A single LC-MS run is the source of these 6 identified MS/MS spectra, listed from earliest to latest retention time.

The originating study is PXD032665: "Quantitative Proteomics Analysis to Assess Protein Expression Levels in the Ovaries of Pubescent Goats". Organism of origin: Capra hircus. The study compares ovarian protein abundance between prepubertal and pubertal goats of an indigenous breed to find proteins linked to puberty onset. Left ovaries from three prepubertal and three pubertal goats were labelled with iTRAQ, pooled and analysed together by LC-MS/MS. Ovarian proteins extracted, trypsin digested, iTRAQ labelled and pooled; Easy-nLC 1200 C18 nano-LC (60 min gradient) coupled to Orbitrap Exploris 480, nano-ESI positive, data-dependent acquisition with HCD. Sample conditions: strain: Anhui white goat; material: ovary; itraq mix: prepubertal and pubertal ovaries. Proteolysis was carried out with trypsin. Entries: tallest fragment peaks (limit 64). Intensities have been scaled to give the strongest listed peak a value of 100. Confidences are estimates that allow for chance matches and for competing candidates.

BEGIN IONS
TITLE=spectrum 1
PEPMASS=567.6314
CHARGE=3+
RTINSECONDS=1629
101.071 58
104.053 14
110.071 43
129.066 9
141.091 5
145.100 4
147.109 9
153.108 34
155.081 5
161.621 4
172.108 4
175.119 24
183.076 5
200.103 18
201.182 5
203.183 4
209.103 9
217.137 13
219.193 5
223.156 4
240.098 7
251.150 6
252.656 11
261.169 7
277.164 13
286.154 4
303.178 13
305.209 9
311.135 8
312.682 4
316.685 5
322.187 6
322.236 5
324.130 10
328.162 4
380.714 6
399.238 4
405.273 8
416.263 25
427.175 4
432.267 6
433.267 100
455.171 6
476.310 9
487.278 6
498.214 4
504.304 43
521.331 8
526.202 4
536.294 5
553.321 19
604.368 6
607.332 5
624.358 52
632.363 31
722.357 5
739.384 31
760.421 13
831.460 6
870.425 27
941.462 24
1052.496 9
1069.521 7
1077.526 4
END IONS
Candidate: [iTRAQ8plex]-QAQQAMDAHLQR - 0.99
Calculated monoisotopic mass: 1699.8731 Da | Mass error: -0.4 ppm
Interpreted peaks: 175.119 (y1 +R); 303.178 (y2 +Q); 416.263 (y3 +L); 553.321 (y4 +H); 277.164 (y4++); 624.358 (y5 +A); 312.682 (y5++); 739.384 (y6 +D); 870.425 (y7 +M); 941.462 (y8 +A); 1069.521 (y9 +Q); 433.267 (b1 +[iTRAQ8plex]-Q); 504.304 (b2 +A); 632.363 (b3 +Q); 760.421 (b4 +Q); 831.460 (b5 +A); 1077.526 (b7 +MD); 286.154 (y2-NH3); 399.238 (y3-NH3); 536.294 (y4-NH3); 607.332 (y5-NH3); 722.357 (y6-NH3); 1052.496 (y9-NH3); 487.278 (b2-NH3); 405.273 (a1); 476.310 (a2); 604.368 (a3); 172.108 (internal-AQ-CO); 200.103 (internal-AQ); 209.103 (internal-AH); 223.156 (internal-HL-CO); 251.150 (internal-HL); 322.187 (internal-AHL); 324.130 (internal-DAH); 328.162 (internal-AQQ); 455.171 (internal-MDAH); 101.071 (Imm-Q); 104.053 (Imm-M); 110.071 (Imm-H)

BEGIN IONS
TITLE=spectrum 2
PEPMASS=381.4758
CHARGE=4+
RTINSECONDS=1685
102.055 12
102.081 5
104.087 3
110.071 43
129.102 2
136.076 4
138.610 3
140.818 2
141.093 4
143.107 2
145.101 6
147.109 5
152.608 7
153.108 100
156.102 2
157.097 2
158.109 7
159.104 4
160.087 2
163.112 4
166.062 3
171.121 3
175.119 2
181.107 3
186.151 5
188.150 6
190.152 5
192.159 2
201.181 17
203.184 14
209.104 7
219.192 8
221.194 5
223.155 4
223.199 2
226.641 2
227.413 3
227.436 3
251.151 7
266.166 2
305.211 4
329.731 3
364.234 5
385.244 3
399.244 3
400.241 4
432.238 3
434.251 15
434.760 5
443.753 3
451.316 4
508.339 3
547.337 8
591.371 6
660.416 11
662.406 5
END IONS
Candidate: [iTRAQ8plex]-EILHAM[Oxidation]GK[iTRAQ8plex] - 0.99
Calculated monoisotopic mass: 1521.8799 Da | Mass error: -3.8 ppm | Taxon: Capra hircus
Interpreted peaks: 451.316 (y1 +K[iTRAQ8plex]); 508.339 (y2 +G); 432.238 (y5++ +HAM[Oxidation]); 434.251 (b1 +[iTRAQ8plex]-E); 547.337 (b2 +I); 660.416 (b3 +L); 399.244 (b4++ +H); 434.760 (b5++ +A); 591.371 (y3-CH4SO); 662.406 (y4-CH4SO); 400.241 (y5-CH4SO++); 364.234 (internal-ILH); 102.055 (Imm-E); 110.071 (Imm-H); 305.211 (whole tag)

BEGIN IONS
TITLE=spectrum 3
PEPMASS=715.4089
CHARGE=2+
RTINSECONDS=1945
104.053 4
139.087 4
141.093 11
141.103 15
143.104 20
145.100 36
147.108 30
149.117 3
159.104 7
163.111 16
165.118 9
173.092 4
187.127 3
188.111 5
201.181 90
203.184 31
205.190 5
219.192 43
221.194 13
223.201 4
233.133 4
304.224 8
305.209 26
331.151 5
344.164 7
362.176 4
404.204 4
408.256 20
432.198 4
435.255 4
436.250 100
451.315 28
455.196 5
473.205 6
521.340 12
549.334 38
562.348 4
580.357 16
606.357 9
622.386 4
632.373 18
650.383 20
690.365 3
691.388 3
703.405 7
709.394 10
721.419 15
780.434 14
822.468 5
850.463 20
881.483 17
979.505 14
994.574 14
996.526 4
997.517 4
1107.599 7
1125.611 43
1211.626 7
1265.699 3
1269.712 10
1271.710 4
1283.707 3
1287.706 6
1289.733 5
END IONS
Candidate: [iTRAQ8plex]-MLTAEEK[iTRAQ8plex] - 0.99
Calculated monoisotopic mass: 1428.8108 Da | Mass error: -5.3 ppm
Interpreted peaks: 451.315 (y1 +K[iTRAQ8plex]); 580.357 (y2 +E); 709.394 (y3 +E); 780.434 (y4 +A); 881.483 (y5 +T); 994.574 (y6 +L); 436.250 (b1 +[iTRAQ8plex]-M); 549.334 (b2 +L); 650.383 (b3 +T); 721.419 (b4 +A); 850.463 (b5 +E); 979.505 (b6 +E); 562.348 (y2-H2O); 691.388 (y3-H2O); 632.373 (b3-H2O); 703.405 (b4-H2O); 408.256 (a1); 521.340 (a2); 622.386 (a3); 822.468 (a5); 173.092 (internal-TA); 104.053 (Imm-M); 305.209 (whole tag)

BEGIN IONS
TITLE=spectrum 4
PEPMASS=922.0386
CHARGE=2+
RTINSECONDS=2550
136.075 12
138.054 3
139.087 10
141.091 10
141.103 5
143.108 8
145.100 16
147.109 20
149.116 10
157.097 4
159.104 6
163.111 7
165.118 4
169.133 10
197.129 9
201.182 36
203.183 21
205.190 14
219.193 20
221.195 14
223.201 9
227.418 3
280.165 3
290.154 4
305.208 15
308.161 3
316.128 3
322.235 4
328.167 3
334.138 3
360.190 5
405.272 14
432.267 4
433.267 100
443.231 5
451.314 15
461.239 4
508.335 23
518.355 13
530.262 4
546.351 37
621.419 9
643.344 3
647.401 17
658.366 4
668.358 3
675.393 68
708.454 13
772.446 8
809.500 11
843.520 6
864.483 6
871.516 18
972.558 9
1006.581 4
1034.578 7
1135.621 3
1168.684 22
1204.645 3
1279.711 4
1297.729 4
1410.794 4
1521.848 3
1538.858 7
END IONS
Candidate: [iTRAQ8plex]-QLEPVYTSLGK[iTRAQ8plex] - 0.99
Calculated monoisotopic mass: 1842.0712 Da | Mass error: -4.7 ppm
Interpreted peaks: 451.314 (y1 +K[iTRAQ8plex]); 508.335 (y2 +G); 621.419 (y3 +L); 708.454 (y4 +S); 809.500 (y5 +T); 972.558 (y6 +Y); 1168.684 (y8 +PV); 1297.729 (y9 +E); 1410.794 (y10 +L); 433.267 (b1 +[iTRAQ8plex]-Q); 546.351 (b2 +L); 675.393 (b3 +E); 772.446 (b4 +P); 871.516 (b5 +V); 1034.578 (b6 +Y); 1135.621 (b7 +T); 1279.711 (y9-H2O); 658.366 (b3-NH3); 1204.645 (b8-H2O); 405.272 (a1); 518.355 (a2); 647.401 (a3); 843.520 (a5); 1006.581 (a6); 169.133 (internal-PV-CO); 197.129 (internal-PV); 360.190 (internal-PVY); 461.239 (internal-PVYT); 136.075 (Imm-Y); 305.208 (whole tag)

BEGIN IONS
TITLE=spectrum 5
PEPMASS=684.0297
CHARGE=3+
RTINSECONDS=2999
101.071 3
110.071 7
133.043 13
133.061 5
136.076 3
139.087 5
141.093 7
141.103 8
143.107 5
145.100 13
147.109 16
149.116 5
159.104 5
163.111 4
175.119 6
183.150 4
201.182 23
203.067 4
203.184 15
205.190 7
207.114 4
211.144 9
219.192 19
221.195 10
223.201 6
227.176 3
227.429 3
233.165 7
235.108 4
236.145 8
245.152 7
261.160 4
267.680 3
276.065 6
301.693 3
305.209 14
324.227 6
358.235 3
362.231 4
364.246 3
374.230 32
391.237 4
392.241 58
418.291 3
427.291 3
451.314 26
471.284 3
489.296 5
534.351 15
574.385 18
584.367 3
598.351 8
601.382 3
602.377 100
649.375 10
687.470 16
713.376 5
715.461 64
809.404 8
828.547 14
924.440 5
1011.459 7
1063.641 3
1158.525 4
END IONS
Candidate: [iTRAQ8plex]-SPLIIFSDC[Carbamidomethyl]DM[Oxidation]K[iTRAQ8plex] - 0.99
Calculated monoisotopic mass: 2049.0736 Da | Mass error: -3.1 ppm | Taxon: Capra hircus
Interpreted peaks: 451.314 (y1 +K[iTRAQ8plex]); 598.351 (y2 +M[Oxidation]); 713.376 (y3 +D); 392.241 (b1 +[iTRAQ8plex]-S); 489.296 (b2 +P); 602.377 (b3 +L); 715.461 (b4 +I); 828.547 (b5 +I); 534.351 (y2-CH4SO); 649.375 (y3-CH4SO); 809.404 (y4-CH4SO); 924.440 (y5-CH4SO); 1011.459 (y6-CH4SO); 1158.525 (y7-CH4SO); 471.284 (b2-H2O); 584.367 (b3-H2O); 364.246 (a1); 574.385 (a3); 687.470 (a4); 183.150 (internal-PL-CO); 203.067 (internal-SD); 211.144 (internal-PL); 227.176 (internal-LI); 233.165 (internal-IF-CO); 235.108 (internal-FS); 261.160 (internal-IF); 276.065 (internal-DC[Carbamidomethyl]); 324.227 (internal-PLI); 133.043 (Imm-C(cam)); 305.209 (whole tag)

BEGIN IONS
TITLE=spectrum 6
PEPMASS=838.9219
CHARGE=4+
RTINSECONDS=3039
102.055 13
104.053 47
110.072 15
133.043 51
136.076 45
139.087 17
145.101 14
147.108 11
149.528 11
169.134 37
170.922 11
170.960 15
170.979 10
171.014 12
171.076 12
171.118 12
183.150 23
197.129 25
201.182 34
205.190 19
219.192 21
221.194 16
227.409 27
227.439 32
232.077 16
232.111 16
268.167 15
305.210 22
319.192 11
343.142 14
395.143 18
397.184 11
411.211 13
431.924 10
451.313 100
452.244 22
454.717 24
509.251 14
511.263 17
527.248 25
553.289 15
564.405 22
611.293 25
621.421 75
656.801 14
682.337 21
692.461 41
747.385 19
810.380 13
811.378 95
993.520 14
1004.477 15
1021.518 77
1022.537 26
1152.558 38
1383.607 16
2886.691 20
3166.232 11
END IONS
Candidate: [iTRAQ8plex]-M[Oxidation]TEEPLMC[Carbamidomethyl]AYC[Carbamidomethyl]VTEPVAGSDVAGIK[iTRAQ8plex] - 0.90
Calculated monoisotopic mass: 3351.6320 Da | Mass error: +7.9 ppm | Taxon: Capra hircus
Interpreted peaks: 451.313 (y1 +K[iTRAQ8plex]); 564.405 (y2 +I); 621.421 (y3 +G); 692.461 (y4 +A); 452.244 (b1 +[iTRAQ8plex]-M[Oxidation]); 553.289 (b2 +T); 682.337 (b3 +E); 811.378 (b4 +E); 1021.518 (b6 +PL); 1152.558 (b7 +M); 1383.607 (b9 +C[Carbamidomethyl]A); 747.385 (b4-CH4SO); 993.520 (a6); 169.134 (internal-PV-CO); 197.129 (internal-PV); 232.077 (internal-C[Carbamidomethyl]A); 527.248 (internal-PVAGSD); 102.055 (Imm-E); 104.053 (Imm-M); 133.043 (Imm-C(cam)); 136.076 (Imm-Y); 305.210 (whole tag)